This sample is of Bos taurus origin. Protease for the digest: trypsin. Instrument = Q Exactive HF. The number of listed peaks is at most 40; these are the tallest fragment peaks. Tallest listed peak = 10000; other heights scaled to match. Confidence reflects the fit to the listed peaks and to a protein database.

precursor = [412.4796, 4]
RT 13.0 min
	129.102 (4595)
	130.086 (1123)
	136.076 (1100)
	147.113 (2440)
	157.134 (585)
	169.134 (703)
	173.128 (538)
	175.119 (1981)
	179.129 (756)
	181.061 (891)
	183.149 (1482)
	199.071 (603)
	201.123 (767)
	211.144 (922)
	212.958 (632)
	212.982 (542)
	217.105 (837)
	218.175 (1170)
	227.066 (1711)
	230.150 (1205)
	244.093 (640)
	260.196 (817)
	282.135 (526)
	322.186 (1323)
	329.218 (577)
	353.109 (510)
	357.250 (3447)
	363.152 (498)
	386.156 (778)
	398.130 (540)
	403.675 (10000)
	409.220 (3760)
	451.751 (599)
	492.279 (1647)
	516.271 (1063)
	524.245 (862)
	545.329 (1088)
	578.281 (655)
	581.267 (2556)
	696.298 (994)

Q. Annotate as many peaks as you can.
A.
129.10  y1-H2O
357.25  y3
147.11  y1
230.15  b2
130.09  y1-NH3
545.33  y5
516.27  b9++
260.20  y2
179.13  y3++
451.75  b8++
329.22  b3

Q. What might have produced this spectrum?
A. TKVETTKNEASTPLK (confidence 0.99)

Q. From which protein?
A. Bifunctional glutamate/proline--tRNA ligase (EPRS1, A0AAA9TMZ2), residues 726 to 740.